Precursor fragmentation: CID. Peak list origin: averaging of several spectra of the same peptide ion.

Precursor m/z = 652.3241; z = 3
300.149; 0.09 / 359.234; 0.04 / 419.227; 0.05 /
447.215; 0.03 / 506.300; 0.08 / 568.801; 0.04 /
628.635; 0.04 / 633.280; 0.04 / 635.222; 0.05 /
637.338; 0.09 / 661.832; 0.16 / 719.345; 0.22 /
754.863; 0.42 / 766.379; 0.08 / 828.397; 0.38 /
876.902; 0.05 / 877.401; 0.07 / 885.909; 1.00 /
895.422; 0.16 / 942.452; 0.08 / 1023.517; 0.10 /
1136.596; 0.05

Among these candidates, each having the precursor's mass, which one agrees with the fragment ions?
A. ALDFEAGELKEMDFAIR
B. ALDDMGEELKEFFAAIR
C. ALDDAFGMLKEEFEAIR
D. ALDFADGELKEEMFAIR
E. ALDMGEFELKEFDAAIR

The answer is D, ALDFADGELKEEMFAIR. b and y ions that find a matching peak: 8 for A, 5 for B, 8 for C, 17 for D and 5 for E.

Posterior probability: 0.99
Assigned peaks:
359.234 y3
506.300 y4
637.338 y5
766.379 y6
895.422 y7
1023.517 y8
1136.596 y9
568.801 y9++
661.832 y11++
719.345 y12++
754.863 y13++
828.397 y14++
885.909 y15++
942.452 y16++
628.635 y16+++
300.149 b3
447.215 b4
633.280 b6
876.902 y15-H2O++
419.227 a4
877.401 y15-H2O++ isotope